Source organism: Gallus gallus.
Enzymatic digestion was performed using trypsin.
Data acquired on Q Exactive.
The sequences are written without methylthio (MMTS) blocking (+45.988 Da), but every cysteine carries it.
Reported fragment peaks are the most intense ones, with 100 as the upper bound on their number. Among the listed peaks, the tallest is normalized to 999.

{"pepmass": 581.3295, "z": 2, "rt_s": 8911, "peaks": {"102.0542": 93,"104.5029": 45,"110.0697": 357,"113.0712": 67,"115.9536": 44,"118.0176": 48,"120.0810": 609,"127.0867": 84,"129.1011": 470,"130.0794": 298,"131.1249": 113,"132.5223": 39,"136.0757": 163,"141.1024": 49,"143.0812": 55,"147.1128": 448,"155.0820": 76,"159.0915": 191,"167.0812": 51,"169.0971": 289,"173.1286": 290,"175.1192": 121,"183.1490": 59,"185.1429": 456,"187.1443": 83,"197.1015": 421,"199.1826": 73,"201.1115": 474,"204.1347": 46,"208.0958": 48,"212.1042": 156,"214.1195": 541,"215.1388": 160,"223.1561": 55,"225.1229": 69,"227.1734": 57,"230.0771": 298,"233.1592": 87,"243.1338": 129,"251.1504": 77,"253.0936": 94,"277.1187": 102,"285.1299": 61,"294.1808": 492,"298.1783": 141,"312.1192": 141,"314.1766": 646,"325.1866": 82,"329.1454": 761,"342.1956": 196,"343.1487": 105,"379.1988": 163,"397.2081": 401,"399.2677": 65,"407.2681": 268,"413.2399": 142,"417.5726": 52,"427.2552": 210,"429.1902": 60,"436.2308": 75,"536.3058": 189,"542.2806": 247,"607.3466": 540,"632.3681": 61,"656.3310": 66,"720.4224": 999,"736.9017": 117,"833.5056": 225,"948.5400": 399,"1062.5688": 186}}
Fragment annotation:
102.0542  imm. E
120.0810  imm. F
129.1011  y1-H2O
147.1128  y1
214.1195  b2
294.1808  y2
312.1192  b3-NH3
329.1454  b3
407.2681  y3
413.2399  int(DILA)
427.2552  int(ILAE)
536.3058  y4
607.3466  y5
720.4224  y6
833.5056  y7
948.5400  y8
1062.5688  y9
Proposed peptide: VNDILAEIFK (confidence 0.99)
PTMs: none
Elemental formula: C54H88N12O16
Calculated monoisotopic mass: 1160.6441 Da
Precursor error: +0.3 ppm
Explained intensity: 46%
Backbone bonds with an ion: 9 of 9
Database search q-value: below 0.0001
From protein: Cytoskeleton associated protein 5 (CKAP5, A0A3Q2U985)
Taxon: Gallus gallus
Observed mass: 1160.644 Da
Order not fixed by the main ion series: none